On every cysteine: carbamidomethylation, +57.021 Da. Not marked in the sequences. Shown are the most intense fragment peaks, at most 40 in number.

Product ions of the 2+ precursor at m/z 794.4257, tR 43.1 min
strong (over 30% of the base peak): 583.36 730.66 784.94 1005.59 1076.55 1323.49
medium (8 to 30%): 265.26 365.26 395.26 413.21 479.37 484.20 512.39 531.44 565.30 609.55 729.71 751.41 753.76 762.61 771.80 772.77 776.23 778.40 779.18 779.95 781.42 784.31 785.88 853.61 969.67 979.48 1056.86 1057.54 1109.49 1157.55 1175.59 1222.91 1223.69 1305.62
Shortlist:
1. EVLAVAPEIADAAYR (prob. 0.90)
Theoretical neutral mass: 1586.8304 Da | Mass error: +4.0 ppm | Share of listed intensity explained: 43% | Bond coverage: 3 of 14 | From protein: Aldolase (RL1161, Q1MK52) | Position in protein: 219-233 | Neutral mass: 1586.837 Da
Assignments:
395.26	b4-H2O
413.21	b4
512.39	b5
565.30	b6-H2O
583.36	b6
781.42	a8
784.94	precursor-H2O²⁺
1005.59	y9
1076.55	y10
1157.55	y11-H2O
1175.59	y11

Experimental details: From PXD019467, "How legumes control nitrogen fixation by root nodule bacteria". The sample under study is from Rhizobium johnstonii 3841. Experimental condition: strain: 3841; material: bacterial cells (nodule bacteroids mixed with free-living cells); mix: unlabelled pea nodule bacteroids vs 15N-labelled free-living cells (AMS with succinate). Proteins were digested with trypsin. The peptide ions were fragmented by CID; the mass spectrometer was LTQ Orbitrap. Fragment masses are of low resolution, good to about 0.5 m/z.